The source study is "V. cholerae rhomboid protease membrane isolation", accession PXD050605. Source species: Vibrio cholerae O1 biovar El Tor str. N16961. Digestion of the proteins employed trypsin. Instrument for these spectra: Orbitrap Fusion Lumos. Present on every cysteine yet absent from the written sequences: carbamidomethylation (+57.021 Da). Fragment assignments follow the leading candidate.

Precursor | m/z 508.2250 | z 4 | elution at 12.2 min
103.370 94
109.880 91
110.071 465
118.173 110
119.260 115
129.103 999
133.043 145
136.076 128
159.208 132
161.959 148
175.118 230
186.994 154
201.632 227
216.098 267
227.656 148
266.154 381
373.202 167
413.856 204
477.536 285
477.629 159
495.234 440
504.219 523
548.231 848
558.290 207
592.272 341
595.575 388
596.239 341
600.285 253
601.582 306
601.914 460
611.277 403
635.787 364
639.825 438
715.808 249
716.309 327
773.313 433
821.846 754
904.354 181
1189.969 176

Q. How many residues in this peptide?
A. Residues: 17.

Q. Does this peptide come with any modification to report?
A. No, none to report.

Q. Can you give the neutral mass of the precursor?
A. A neutral mass of 2028.871 Da follows from (m/z − 1.00728) × 4.

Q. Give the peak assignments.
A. 110.071 = imm H; 133.043 = imm C(cam); 175.118 = y(1)+; 201.632 = y(3)++; 266.154 = y(4)++; 373.202 = y(6)++; 477.536 = y(12)+++; 495.234 = y(8)++; 548.231 = y(14)+++; 592.272 = y(10)++; 600.285 = b(5)+; 601.582 = y(15)+++; 601.914 = y(15)+++ M+1; 635.787 = y(11)++; 715.808 = y(12)++; 716.309 = y(12)++ M+1; 773.313 = y(13)++; 821.846 = y(14)++; 904.354 = b(8)+

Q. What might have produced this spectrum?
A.
1. KVCPDCSGHDEVDEARR (near certain)

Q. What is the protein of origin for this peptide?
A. MSHA biogenesis protein MshE (VC_0405, Q9KUV7), residues 454 to 470.

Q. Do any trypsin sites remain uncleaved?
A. The number of missed sites is 2: after K1 and R16.